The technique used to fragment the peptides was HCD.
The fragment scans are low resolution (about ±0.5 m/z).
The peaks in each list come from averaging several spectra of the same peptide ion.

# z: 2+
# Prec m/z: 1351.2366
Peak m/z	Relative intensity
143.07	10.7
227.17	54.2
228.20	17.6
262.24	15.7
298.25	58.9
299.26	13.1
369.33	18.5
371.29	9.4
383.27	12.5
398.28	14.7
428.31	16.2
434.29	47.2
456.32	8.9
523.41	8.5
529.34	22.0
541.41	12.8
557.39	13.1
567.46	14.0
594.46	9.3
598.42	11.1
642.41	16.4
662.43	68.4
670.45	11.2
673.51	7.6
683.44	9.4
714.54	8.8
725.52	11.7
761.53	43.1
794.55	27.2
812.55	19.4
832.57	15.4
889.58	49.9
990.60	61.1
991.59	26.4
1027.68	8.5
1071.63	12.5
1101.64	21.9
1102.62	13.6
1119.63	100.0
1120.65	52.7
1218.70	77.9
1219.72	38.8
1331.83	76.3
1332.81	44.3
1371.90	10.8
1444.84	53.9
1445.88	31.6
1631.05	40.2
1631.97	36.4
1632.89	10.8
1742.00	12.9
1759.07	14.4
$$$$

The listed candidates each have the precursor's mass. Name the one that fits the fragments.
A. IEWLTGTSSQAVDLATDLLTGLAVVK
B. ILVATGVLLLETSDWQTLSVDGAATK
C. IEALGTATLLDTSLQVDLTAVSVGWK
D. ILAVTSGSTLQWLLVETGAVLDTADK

Answer: D

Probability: 99%
Peak annotations:
- 1119.63: y11
- 1218.70: y12
- 1331.83: y13
- 662.43: y6
- 990.60: y10
- 298.25: b3
- 227.17: b2
- 1444.84: y14
- 1120.65: y11 M+1
- 889.58: y9
- 434.29: y4
- 1332.81: y13 M+1
- 761.53: y7
- 1631.05: y15
- 1219.72: y12 M+1
- 1631.97: y15 M+1
- 1445.88: y14 M+1
- 991.59: y10 M+1
- 1101.64: y11-H2O
- 812.55: b9-H2O
- 369.33: a4
- 642.41: b7
- 262.24: y2
- 832.57: y8
- 1759.07: y16
- 567.46: b6-H2O
- 557.39: a6
- 1742.00: y16-NH3
- 1071.63: b11